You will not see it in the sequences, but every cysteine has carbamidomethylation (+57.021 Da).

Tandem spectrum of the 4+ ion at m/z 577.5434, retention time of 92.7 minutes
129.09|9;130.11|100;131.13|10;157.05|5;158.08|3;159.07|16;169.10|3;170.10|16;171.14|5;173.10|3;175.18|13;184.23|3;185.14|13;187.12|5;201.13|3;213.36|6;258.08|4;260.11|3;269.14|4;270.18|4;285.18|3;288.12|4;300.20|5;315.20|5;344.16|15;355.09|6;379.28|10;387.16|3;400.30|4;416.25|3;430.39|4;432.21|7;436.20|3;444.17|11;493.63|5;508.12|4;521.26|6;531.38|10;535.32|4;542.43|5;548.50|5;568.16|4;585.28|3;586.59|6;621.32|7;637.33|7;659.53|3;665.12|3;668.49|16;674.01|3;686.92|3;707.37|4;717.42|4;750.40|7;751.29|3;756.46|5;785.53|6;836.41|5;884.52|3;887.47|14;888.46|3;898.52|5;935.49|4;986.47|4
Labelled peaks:
m/z 159.07: imm W
m/z 887.47: y7
m/z 175.18: y1
m/z 444.17: y7(2+)
m/z 379.28: y3 or b3
m/z 621.32: y5
m/z 637.33: y10(2+)
m/z 750.40: y6
m/z 836.41: b8
m/z 935.49: b9
m/z 535.32: b5
m/z 986.47: y8
m/z 707.37: b7
m/z 686.92: y11(2+)
m/z 436.20: b4
m/z 888.46: y7 iso1
m/z 751.29: y6 iso1
Interpretation: LHQGVDGEVVTWVHELEFGR (prob. 99%)
Calculated monoisotopic mass: 2306.1444 Da | Precursor error: +0.0 ppm | Cleavages seen: 11 of 19 | Protein match: Thymidylate kinase (MSMEG_1873, A0QTK1) | Position in protein: 108-127 | Neutral mass: 2306.144 Da | Order taken from the database: L1-G4, D6-G7, T11-W12, L16-G19

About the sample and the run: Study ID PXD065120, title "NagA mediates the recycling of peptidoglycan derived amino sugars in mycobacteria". Species: Mycolicibacterium smegmatis. The sample: material: whole cells; medium: Middlebrook 7H9; time: mid-exponential phase (OD600 0.8); genotype: wild type. The digest was prepared with trypsin. The data come from Orbitrap Fusion. Fragments were measured at unit resolution, so match them within 0.5 m/z.